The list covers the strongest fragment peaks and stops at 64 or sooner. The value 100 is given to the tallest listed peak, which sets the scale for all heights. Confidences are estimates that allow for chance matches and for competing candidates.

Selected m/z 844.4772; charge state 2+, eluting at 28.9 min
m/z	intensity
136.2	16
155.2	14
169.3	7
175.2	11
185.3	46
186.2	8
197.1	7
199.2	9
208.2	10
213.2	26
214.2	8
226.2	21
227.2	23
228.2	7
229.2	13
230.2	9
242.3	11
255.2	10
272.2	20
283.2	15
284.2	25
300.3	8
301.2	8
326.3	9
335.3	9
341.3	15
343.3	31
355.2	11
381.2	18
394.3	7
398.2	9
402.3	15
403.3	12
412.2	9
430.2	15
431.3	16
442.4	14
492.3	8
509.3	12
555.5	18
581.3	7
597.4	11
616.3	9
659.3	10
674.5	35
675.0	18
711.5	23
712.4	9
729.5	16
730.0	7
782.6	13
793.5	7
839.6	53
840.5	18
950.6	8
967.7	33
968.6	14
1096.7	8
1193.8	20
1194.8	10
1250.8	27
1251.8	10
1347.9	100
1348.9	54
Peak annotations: y1 at 175.2, y2 at 272.2, y3 at 343.3, y4 at 442.4, y5 at 555.5, y7 at 711.5, y8 at 782.6, y9 at 839.6, y10 at 967.7, y11 at 1096.7, y12 at 1193.8, y12 2+ at 597.4, y13 at 1250.8, y14 at 1347.9, y14 2+ at 674.5, b2 at 213.2, b3 at 341.3, y2-NH3 at 255.2, y3-NH3 at 326.3, y10-NH3 at 950.6, a2 at 185.3, y7 13C at 712.4, y9 13C at 840.5, y10 13C at 968.6, y12 13C at 1194.8, y13 13C at 1251.8, y14 13C at 1348.9
Plausible peptides: {"VIQPGPEQGAGVLVAPR": 0.99}
Elemental formula: C75H126N22O22 | Precursor mass error: -1.1 ppm | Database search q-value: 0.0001 | Organism: Apis mellifera | Observed mass: 1686.940 Da

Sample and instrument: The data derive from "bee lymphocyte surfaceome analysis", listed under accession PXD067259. The biological source of the sample is Apis mellifera. Recorded for this sample: material: hemocytes; extract: cell-surface tryptic shaving peptides. Digestion enzyme: trypsin. Note that the data were acquired on Orbitrap Exploris 240 with HCD fragmentation. Fragment tolerance: 0.5 m/z.